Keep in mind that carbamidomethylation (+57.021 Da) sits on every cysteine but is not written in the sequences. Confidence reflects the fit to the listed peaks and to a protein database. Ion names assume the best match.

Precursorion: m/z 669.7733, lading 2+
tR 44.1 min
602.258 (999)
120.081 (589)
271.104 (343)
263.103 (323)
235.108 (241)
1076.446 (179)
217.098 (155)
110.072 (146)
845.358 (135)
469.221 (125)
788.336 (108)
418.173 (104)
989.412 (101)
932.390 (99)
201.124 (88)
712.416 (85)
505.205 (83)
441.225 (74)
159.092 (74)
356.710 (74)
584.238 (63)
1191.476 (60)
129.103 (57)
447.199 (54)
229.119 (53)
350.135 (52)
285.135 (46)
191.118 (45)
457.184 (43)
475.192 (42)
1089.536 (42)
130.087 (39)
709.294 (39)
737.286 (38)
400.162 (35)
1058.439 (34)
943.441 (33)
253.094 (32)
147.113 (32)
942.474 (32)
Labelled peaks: 110.072 imm(H), 120.081 imm(F), 159.092 imm(W), 235.108 a2, 253.094 y2-H2O, 263.103 b2, 271.104 y2, 285.135 int. FH, 350.135 b3, 400.162 y3-H2O, 418.173 y3, 469.221 int. PSFH, 505.205 y4, 602.258 y5, 709.294 a7, 737.286 b7, 788.336 y6, 845.358 y7, 932.390 y8, 989.412 y9, 1058.439 y10-H2O, 1076.446 y10, 1191.476 y11
Proposed sequence: FDSGSGWPSFHD
Match probability: 99%
Molecular formula: C61H75N15O20
Precursor error: +0.6 ppm
Bonds covered: 10 of 11
Measured neutral mass: 1337.532 Da
Residues whose order the peaks leave open: H11-D12

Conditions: Taxon: Homo sapiens. The spectra were recorded with HCD fragmentation.